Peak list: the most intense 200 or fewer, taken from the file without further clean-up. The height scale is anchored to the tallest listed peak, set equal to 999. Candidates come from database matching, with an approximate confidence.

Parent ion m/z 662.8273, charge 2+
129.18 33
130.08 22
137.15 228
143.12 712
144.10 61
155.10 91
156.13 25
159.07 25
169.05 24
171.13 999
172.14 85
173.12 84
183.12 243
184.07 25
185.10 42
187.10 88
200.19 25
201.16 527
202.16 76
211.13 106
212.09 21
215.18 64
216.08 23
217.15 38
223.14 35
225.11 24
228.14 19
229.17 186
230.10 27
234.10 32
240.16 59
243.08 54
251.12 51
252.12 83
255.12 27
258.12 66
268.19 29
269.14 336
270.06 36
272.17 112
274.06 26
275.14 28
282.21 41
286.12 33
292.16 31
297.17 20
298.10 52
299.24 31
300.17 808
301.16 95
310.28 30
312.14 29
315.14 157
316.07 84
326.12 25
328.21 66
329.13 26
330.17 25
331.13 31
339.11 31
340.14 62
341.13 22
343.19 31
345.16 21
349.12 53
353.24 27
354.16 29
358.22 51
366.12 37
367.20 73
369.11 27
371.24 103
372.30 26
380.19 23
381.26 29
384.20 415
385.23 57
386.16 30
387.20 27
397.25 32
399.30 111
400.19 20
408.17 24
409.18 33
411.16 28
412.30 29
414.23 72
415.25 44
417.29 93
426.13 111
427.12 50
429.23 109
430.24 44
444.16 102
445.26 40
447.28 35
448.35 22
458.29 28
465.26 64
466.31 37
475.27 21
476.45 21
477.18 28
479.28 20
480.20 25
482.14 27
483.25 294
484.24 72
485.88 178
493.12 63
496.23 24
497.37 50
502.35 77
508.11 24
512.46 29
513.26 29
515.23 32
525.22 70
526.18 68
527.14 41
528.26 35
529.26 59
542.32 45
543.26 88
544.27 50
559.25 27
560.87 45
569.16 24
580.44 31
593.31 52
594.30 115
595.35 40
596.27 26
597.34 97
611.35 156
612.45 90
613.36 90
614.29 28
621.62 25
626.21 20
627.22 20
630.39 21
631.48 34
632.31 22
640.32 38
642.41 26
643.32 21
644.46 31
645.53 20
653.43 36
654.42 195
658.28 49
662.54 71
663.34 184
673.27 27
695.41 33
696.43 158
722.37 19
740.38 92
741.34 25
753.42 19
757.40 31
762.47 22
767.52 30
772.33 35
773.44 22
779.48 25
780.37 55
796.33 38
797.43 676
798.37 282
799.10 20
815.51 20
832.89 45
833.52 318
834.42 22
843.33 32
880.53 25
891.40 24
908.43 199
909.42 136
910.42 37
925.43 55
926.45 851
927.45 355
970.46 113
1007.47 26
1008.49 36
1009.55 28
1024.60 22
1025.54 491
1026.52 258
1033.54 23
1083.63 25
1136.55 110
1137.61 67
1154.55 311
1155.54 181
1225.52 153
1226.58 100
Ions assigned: 137.15: y1-H2O; 143.12: a2; 155.10: y1; 171.13: b2; 252.12: y2-NH3; 269.14: y2; 272.17: a3; 282.21: b3-H2O; 300.17: b3; 367.20: y3-NH3; 371.24: a4; 381.26: b4-H2O; 384.20: y3; 385.23: y3 13C; 399.30: b4 or y7 2+; 465.26: y4-H2O; 483.25: y4; 484.24: y4 13C; 593.31: y5-H2O; 594.30: y5-NH3; 595.35: y5-NH3 13C; 611.35: y5; 696.43: b7-H2O; 722.37: y6-H2O; 740.38: y6; 741.34: y6 13C; 797.43: y7; 798.37: y7 13C; 908.43: y8-H2O; 926.45: y8; 927.45: y8 13C; 1007.47: y9-H2O; 1008.49: y9-NH3; 1009.55: y9-NH3 13C; 1025.54: y9; 1026.52: y9 13C; 1136.55: y10-H2O; 1154.55: y10; 1155.54: y10 13C; 1225.52: y11; 1226.58: y11 13C
Interpretation: VAEVEGEQVDNK[Label:13C(6)15N(2)], 99%
PTMs: a heavy SILAC label on K12
Molecular formula: C48[13C]6H89N13[15N]2O23
Matched intensity: 53%
Bond coverage: 11 of 11
Organism: Homo sapiens
Precursor neutral mass: 1323.640 Da
Stretches of unproven order: none

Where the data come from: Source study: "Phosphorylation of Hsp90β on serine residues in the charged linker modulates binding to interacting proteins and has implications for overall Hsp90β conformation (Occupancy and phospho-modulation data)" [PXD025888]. Sample origin: Homo sapiens. The instrument was Orbitrap Fusion. The fragment scans are low resolution (about ±0.5 m/z).